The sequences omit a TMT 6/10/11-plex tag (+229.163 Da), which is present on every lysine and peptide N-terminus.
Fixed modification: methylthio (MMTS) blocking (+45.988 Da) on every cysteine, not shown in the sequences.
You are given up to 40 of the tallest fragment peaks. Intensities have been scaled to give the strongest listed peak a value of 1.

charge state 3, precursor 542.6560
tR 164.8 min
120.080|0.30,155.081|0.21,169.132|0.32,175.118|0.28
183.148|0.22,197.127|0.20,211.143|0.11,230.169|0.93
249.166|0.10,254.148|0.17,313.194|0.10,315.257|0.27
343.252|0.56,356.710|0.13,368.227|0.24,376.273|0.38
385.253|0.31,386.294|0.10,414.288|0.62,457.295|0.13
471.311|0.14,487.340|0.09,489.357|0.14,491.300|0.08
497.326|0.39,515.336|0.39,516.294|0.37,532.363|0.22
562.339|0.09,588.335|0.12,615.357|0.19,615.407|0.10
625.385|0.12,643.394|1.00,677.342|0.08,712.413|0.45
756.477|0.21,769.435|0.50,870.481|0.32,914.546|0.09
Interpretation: LATQLTGPVMPIR
ID confidence: 99%
Other candidates: none
PTMs: only the fixed ones
Chemical formula: C70[13C]4H129N18[15N]O19S
Calculated monoisotopic mass: 1624.9537 Da
Matched intensity: 82%
Cleavages seen: 11 of 12
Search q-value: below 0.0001
Observed mass: 1624.946 Da
Peak identities: y1 +R = 175.118, y3 +PI = 385.253, y4 +M = 516.294, y5 +V = 615.357, y6 +P = 712.413, y6++ = 356.710, y7 +G = 769.435, y8 +T = 870.481, b1 +L = 343.252, b2 +A = 414.288, b3 +T = 515.336, b4 +Q = 643.394, b5 +L = 756.477, b7 +TG = 914.546, y3-NH3 = 368.227, b3-H2O = 497.326, b4-H2O = 625.385, a1 = 315.257, a2 = 386.294, a3 = 487.340, GP internal = 155.081, PV-CO internal = 169.132, PI-CO internal = 183.148, PV internal = 197.127, PI internal = 211.143, GPV internal = 254.148, cleaved tag = 230.169

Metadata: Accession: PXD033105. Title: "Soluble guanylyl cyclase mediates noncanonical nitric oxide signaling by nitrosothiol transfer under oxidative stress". Organisms in this study: Mus musculus and Rattus norvegicus. For digestion, trypsin was used. The mass spectrometer was Q Exactive HF.